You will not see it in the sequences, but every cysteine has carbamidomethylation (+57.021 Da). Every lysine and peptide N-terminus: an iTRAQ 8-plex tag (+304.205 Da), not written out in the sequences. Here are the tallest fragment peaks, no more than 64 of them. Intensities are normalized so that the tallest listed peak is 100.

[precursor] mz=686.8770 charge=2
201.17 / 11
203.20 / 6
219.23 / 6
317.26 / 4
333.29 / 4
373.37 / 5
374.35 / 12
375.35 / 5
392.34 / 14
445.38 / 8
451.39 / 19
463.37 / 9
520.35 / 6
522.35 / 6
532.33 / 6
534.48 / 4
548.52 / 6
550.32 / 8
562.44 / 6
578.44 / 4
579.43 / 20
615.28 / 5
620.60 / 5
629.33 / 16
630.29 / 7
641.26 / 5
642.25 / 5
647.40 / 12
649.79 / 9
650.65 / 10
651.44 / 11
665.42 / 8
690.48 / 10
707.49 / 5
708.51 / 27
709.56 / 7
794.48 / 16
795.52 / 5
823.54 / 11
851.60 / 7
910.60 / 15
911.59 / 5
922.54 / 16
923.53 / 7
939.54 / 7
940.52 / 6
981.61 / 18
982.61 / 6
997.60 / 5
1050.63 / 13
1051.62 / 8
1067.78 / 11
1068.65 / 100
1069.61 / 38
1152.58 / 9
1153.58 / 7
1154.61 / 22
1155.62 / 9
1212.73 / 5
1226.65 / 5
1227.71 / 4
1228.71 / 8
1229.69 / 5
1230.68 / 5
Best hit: SASDEGAK 99%
PTMs: only the fixed ones; Chemical formula: C43[13C]14H97N15[15N]2O21; Monoisotopic mass: 1371.7455 Da; Error: -4.4 ppm; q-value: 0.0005; From protein: Sialidase-1 (Neu1, Q99PW3); Observed mass: 1371.739 Da; Stretches of unproven order: none
Fragment matches: b(1)+ 392.34 | b(2)-H2O+ 445.38 | y(1)+ 451.39 | b(2)+ 463.37 | b(3)-H2O+ 532.33 | b(3)+ 550.32 | y(3)-NH3+ 562.44 | y(3)+ 579.43 | b(4)-H2O+ 647.40 | b(4)+ 665.42 | y(4)-H2O+ 690.48 | y(4)+ 708.51 | y(4)+ 13C 709.56 | b(5)+ 794.48 | b(5)+ 13C 795.52 | y(5)+ 823.54 | b(6)+ 851.60 | y(6)+ 910.60 | y(6)+ 13C 911.59 | b(7)+ 922.54 | b(7)+ 13C 923.53 | y(7)+ 981.61 | y(7)+ 13C 982.61

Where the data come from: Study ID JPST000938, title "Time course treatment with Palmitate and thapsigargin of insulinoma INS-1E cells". The sample under study is from Rattus rattus. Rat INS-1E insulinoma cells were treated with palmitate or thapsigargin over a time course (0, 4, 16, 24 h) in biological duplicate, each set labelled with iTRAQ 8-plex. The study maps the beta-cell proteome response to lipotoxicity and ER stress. The digesting enzyme was trypsin. Note that the data were acquired on LTQ Orbitrap Velos with CID fragmentation. Expect fragment mass errors of up to 0.5 m/z.